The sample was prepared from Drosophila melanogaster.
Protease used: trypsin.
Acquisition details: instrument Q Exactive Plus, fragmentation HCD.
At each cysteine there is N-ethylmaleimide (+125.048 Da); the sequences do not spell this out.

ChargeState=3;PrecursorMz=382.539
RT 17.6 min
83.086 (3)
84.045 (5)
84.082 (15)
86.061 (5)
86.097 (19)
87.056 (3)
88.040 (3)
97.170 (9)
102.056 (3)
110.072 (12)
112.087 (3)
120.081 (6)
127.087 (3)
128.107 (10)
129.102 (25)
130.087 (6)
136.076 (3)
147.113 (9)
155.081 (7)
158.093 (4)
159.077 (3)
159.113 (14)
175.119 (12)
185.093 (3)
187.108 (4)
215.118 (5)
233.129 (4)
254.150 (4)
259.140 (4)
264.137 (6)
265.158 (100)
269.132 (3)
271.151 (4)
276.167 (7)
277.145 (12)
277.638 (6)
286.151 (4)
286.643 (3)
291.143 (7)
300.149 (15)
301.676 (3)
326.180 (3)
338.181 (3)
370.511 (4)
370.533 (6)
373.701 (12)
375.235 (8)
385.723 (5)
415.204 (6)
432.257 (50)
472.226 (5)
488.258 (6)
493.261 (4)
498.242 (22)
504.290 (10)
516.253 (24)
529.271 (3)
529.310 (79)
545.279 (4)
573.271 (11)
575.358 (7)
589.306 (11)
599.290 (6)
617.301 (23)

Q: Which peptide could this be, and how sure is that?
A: {"NRGSTTPGVTR": "99%"}

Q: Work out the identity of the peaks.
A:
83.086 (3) unassigned
84.045 (5) unassigned
84.082 (15) unassigned
86.061 (5) unassigned
86.097 (19) unassigned
87.056 (3) a1
88.040 (3) unassigned
97.170 (9) unassigned
102.056 (3) unassigned
110.072 (12) unassigned
112.087 (3) imm R-NH3
120.081 (6) unassigned
127.087 (3) internal PG-CO
128.107 (10) unassigned
129.102 (25) unassigned
130.087 (6) unassigned
136.076 (3) unassigned
147.113 (9) unassigned
155.081 (7) internal PG
158.093 (4) y1-NH3
159.077 (3) unassigned
159.113 (14) unassigned
175.119 (12) y1
185.093 (3) unassigned
187.108 (4) unassigned
215.118 (5) unassigned
233.129 (4) unassigned
254.150 (4) internal PGV
259.140 (4) y2-NH3
264.137 (6) unassigned
265.158 (100) y5++
269.132 (3) unassigned
271.151 (4) b2
276.167 (7) y2
277.145 (12) unassigned
277.638 (6) unassigned
286.151 (4) unassigned
286.643 (3) unassigned
291.143 (7) unassigned
300.149 (15) b6-H2O++
301.676 (3) unassigned
326.180 (3) unassigned
338.181 (3) unassigned
370.511 (4) unassigned
370.533 (6) unassigned
373.701 (12) unassigned
375.235 (8) y3
385.723 (5) unassigned
415.204 (6) b4
432.257 (50) y4
472.226 (5) unassigned
488.258 (6) a5
493.261 (4) unassigned
498.242 (22) b5-H2O
504.290 (10) unassigned
516.253 (24) b5
529.271 (3) unassigned
529.310 (79) y5
545.279 (4) unassigned
573.271 (11) unassigned
575.358 (7) unassigned
589.306 (11) a6
599.290 (6) b6-H2O
617.301 (23) b6

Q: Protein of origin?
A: Protein 4.1 homolog (cora, Q9V8R9), residues 543 to 553.